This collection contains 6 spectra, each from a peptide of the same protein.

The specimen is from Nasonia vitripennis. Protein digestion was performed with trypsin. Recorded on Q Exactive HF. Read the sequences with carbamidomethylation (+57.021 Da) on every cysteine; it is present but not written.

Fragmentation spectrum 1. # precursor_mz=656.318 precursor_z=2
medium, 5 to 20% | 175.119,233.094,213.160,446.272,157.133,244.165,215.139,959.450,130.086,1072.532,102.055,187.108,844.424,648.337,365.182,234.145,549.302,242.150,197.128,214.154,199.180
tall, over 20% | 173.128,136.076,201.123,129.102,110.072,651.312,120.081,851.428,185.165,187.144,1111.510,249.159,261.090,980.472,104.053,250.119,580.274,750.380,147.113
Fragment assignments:
ion	m/z
y1 +K	147.113
y2 +S	234.145
y3 +M	365.182
y5 +SQ	580.274
y6 +A	651.312
y7 +V	750.380
y8 +T	851.428
y9 +E	980.472
y10 +M	1111.510
b2 +SI	201.123
y1-H2O	129.102
y1-NH3	130.086
a2	173.128
ME-CO internal	233.094
ME internal	261.090
imm. E	102.055
imm. M	104.053
Peptide: SIMETVASQMSK, probability 99%

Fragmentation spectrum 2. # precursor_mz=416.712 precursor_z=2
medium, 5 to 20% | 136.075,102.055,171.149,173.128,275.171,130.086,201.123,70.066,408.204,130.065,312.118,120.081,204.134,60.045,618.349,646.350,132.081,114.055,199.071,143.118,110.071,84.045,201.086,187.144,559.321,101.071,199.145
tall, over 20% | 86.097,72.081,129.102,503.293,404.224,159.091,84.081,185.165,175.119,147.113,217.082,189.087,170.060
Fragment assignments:
ion	m/z
y1 +R	175.119
y3 +TQ	404.224
y4 +V	503.293
b1 +[Acetyl]-A	114.055
b2 +S	201.086
b3-H2O	312.118
imm. S	60.045
imm. V	72.081
imm. E-H2O	84.045
imm. Q	101.071
imm. E	102.055
Peptide: [Acetyl]-ASEVTQR, probability 98%

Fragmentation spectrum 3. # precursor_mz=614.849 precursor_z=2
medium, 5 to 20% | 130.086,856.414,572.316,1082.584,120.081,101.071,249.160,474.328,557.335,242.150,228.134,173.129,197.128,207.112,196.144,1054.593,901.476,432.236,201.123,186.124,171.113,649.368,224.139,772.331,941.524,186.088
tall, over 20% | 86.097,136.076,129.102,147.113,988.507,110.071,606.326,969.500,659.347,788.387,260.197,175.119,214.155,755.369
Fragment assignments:
ion	m/z
y1 +K	147.113
y2 +L	260.197
y4 +TL	474.328
y10++	557.335
b7	755.369
b8 +T	856.414
b9 +L	969.500
b10 +L	1082.584
y1-H2O	129.102
y1-NH3	130.086
a10	1054.593
imm. L/I	86.097
Peptide: DATRVPDTLLK, probability 99%

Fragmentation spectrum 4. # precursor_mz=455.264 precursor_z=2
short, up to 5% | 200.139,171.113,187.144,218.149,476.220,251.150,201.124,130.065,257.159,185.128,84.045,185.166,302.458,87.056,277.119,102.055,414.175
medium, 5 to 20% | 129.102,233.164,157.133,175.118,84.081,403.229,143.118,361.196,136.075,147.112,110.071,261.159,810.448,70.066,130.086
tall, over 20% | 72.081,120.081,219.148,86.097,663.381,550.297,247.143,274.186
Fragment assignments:
ion	m/z
y1 +R	175.118
y2 +V	274.186
y3 +E	403.229
y4 +F	550.297
y5 +L	663.381
y6 +F	810.448
b2 +VF	247.143
y2-NH3	257.159
a2	219.148
FL-CO internal	233.164
FL internal	261.159
FE internal	277.119
imm. V	72.081
imm. E-H2O	84.045
imm. L/I	86.097
imm. E	102.055
imm. F	120.081
Peptide: VFLFEVR, probability 99%

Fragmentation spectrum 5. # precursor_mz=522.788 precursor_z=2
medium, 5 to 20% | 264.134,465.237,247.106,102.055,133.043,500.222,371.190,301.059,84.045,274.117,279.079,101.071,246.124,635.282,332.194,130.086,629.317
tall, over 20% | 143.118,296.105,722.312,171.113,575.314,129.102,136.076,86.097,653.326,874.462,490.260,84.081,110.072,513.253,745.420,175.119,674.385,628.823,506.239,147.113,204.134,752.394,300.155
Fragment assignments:
ion	m/z
y1 +K	147.113
y6	575.314
y7 +V	674.385
y8 +A	745.420
y9 +E	874.462
b2 +AV	171.113
b3 +E	300.155
b4 +A	371.190
y1-H2O	129.102
y1-NH3	130.086
a2	143.118
imm. E-H2O	84.045
imm. K-NH3	84.081
imm. E	102.055
Peptide: AVEAVGNASVK, probability 99%
Another precursor seems to contribute: QYVYSAQGK, 2+, precursor 522.26. Ions: y2 204.134, y3 332.194, y5 490.260, y6 653.326, y7 752.394

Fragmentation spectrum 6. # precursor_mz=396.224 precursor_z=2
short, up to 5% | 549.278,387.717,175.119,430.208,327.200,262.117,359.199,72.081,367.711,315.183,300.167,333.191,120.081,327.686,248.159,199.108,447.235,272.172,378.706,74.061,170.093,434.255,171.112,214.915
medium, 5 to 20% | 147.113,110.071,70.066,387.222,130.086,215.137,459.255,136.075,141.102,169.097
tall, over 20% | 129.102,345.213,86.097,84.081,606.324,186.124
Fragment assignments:
ion	m/z
y1 +K	147.113
y2 +T	248.159
y3 +P	345.213
y4 +N	459.255
y5 +F	606.324
y6++ +K	367.711
b2 +GK	186.124
b3 +F	333.191
b4 +N	447.235
y1-H2O	129.102
y1-NH3	130.086
y3-H2O	327.200
y6-NH3++	359.199
b2-NH3	169.097
b3-H2O	315.183
b4-NH3	430.208
prec-H2O++	387.222
PT-CO internal	171.112
PT internal	199.108
FN internal	262.117
imm. P	70.066
imm. T	74.061
imm. K-NH3	84.081
imm. F	120.081
Peptide: GKFNPTK, probability 99%

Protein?
G domain-containing protein (100119416, A0A7M7G4G5).

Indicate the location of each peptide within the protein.
ASEVTQR (2-8), GKFNPTK (73-79), DATRVPDTLLK (269-279), VFLFEVR (292-298), SIMETVASQMSK (414-425), AVEAVGNASVK (491-501).

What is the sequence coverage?
The peptides include 55 of the 518 residues of the protein (11%).